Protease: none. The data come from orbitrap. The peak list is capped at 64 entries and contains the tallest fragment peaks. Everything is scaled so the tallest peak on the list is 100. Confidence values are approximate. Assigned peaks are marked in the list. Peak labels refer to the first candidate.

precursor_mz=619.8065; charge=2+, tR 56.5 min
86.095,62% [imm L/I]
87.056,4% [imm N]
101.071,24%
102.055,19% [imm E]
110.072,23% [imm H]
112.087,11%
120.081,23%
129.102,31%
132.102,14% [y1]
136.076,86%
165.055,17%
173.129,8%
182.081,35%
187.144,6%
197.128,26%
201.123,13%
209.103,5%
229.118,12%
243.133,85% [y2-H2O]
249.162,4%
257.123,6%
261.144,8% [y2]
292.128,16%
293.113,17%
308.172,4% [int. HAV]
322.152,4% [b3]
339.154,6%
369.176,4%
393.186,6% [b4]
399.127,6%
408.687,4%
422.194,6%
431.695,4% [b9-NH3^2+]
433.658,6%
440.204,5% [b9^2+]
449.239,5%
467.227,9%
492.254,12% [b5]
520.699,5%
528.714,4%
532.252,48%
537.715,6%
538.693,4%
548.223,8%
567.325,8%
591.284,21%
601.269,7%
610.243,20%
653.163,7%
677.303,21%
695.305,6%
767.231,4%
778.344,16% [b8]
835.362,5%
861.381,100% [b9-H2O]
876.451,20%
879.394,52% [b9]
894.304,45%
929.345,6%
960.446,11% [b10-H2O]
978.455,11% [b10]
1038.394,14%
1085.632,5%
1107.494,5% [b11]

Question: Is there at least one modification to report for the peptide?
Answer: No.

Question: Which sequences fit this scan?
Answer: {"SPHAVDGNTVEL": "99%"}